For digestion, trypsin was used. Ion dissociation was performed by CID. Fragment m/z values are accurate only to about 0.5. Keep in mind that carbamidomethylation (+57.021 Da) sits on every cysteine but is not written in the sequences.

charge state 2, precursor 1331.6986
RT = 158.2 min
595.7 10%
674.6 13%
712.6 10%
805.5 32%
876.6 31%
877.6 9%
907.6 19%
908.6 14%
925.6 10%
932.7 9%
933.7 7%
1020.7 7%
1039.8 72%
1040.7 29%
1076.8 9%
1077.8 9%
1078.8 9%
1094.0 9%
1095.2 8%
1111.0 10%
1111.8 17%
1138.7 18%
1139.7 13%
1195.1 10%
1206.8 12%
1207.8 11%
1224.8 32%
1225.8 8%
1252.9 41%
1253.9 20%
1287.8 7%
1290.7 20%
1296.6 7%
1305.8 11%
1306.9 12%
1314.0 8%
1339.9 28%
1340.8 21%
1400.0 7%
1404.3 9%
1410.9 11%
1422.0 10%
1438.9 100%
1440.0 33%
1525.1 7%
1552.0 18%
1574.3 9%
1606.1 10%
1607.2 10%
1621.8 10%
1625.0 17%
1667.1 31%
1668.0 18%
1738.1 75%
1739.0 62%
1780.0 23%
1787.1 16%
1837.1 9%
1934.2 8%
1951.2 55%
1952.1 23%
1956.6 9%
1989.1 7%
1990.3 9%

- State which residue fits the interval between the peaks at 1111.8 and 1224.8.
  The difference is 113.0, which corresponds to leucine or isoleucine (L/I), residue mass 113.1.

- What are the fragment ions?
  674.6 y6+; 805.5 y7+ +M; 876.6 y8+ +A; 1039.8 y9+ +Y; 1138.7 y10+ +V; 1252.9 y11+ +N; 1339.9 y12+ +S; 1438.9 y13+ +V; 1552.0 y14+ +I; 1667.1 y15+ +D; 1738.1 y16+ +A; 1837.1 y17+ +V; 1951.2 y18+ +N; 712.6 b6+; 925.6 b8+ +NV; 1111.8 b10+ +AD; 1224.8 b11+ +I; 1410.9 b13+ +VS; 1525.1 b14+ +N; 1787.1 b16+ +VY; 1989.1 b18+ +AM; 1934.2 y18-NH3+; 907.6 b8-H2O+; 1206.8 b11-H2O+; 1305.8 b12-H2O+; 1306.9 b12-NH3+; 1606.1 b15-H2O+; 877.6 y8+ M+1; 1040.7 y9+ M+1; 1139.7 y10+ M+1; 1225.8 b11+ M+1; 1253.9 y11+ M+1; 1340.8 y12+ M+1; 1440.0 y13+ M+1; 1607.2 b15-H2O+ M+1; 1668.0 y15+ M+1; 1739.0 y16+ M+1; 1952.1 y18+ M+1

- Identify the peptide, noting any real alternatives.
  * EQEILVNVADIVSNVYAMESAVLR - 0.90